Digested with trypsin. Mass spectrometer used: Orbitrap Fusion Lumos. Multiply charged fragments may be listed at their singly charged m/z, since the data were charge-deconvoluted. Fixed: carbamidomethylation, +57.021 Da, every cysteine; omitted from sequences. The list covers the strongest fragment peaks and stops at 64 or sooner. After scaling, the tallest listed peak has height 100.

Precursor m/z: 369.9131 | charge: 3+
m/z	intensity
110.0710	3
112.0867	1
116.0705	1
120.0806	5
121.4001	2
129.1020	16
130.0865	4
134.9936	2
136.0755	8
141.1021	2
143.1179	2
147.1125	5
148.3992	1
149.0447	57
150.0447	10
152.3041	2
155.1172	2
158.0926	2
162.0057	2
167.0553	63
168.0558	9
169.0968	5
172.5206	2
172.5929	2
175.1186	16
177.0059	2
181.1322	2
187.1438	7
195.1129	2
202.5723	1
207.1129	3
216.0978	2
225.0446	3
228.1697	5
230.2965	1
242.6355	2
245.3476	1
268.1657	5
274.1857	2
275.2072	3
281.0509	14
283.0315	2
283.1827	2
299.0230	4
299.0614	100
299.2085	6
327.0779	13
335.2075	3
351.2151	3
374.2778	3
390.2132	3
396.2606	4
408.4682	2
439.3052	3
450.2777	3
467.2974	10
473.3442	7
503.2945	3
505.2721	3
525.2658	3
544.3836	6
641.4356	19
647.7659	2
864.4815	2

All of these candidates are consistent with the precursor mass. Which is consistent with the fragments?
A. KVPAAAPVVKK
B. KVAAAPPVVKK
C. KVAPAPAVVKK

Answer: C
b and y ion matches: 8 for A, 6 for B and 10 for C.

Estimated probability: 0.99
Annotation: y6 at 641.4356, y1-H2O at 129.1020, b5 at 467.2974, y4 at 473.3442, b3 at 299.2085, y5 at 544.3836, y1 at 147.1125, b2 at 228.1697, b4 at 396.2606, y1-NH3 at 130.0865, y3 at 374.2778, y2 at 275.2072, a5 at 439.3052, b5-NH3 at 450.2777, b3-H2O++ at 141.1021